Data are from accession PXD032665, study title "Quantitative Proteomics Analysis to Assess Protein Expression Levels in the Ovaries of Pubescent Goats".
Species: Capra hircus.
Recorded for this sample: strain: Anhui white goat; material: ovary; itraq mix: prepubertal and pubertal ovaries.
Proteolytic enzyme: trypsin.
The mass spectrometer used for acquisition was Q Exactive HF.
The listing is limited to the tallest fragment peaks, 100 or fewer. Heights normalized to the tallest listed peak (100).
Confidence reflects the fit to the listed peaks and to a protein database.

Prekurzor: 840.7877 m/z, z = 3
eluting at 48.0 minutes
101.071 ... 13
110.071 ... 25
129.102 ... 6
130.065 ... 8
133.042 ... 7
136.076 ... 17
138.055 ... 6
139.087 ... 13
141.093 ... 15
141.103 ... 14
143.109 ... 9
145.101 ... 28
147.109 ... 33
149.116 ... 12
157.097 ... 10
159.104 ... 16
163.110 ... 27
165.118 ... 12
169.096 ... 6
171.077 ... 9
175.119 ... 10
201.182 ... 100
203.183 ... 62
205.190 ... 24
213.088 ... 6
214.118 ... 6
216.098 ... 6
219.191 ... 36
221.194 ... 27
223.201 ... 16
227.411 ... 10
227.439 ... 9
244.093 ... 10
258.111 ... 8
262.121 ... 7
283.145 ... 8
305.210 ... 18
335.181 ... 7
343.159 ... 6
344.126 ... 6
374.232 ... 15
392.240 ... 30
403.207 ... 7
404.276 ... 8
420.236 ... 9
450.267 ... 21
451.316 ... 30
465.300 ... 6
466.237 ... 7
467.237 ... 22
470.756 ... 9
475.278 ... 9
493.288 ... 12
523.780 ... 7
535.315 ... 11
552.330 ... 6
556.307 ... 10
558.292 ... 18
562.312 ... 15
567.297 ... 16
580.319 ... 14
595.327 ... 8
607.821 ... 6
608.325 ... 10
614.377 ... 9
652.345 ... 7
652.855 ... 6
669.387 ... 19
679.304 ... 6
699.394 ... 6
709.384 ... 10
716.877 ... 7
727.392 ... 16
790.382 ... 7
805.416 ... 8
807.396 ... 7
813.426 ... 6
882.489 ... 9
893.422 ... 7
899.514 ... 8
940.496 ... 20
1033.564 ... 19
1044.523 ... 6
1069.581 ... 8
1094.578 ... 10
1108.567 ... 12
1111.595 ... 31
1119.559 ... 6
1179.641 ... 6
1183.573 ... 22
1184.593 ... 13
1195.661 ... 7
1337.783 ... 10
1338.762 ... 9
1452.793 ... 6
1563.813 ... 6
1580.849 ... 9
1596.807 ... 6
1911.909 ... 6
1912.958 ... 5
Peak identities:
| m/z | ion |
|---|---|
| 451.32 | y1+ +K[iTRAQ8plex] |
| 614.38 | y2+ +Y |
| 899.51 | y4+ +RE |
| 450.27 | y4++ |
| 1111.60 | y6+ +PD |
| 556.31 | y6++ |
| 1337.78 | y8+ +LL |
| 669.39 | y8++ |
| 1452.79 | y9+ +D |
| 1580.85 | y10+ +Q |
| 392.24 | b1+ +[iTRAQ8plex]-S |
| 493.29 | b2+ +T |
| 580.32 | b3+ +S |
| 727.39 | b4+ +F |
| 940.50 | b6+ +NV |
| 1183.57 | b8+ +QD |
| 882.49 | y4-NH3+ |
| 1094.58 | y6-NH3+ |
| 1563.81 | y10-NH3+ |
| 475.28 | b2-H2O+ |
| 562.31 | b3-H2O+ |
| 709.38 | b4-H2O+ |
| 465.30 | a2+ |
| 552.33 | a3+ |
| 699.39 | a4+ |
| 343.16 | int(VQD) |
| 101.07 | imm. Q |
| 136.08 | imm. Y |
| 305.21 | cleaved tag |
Call: [iTRAQ8plex]-STSFNVQDLLPDREYK[iTRAQ8plex]
Conf.: almost certain
Competing matches: none
Modifications: an iTRAQ 8-plex tag on the N-terminus and an iTRAQ 8-plex tag on K16; Chemical formula: C98[13C]14H178N28[15N]2O35; Taxon: Capra hircus; Order taken from the database: N5-V6, P11-D12, R13-E14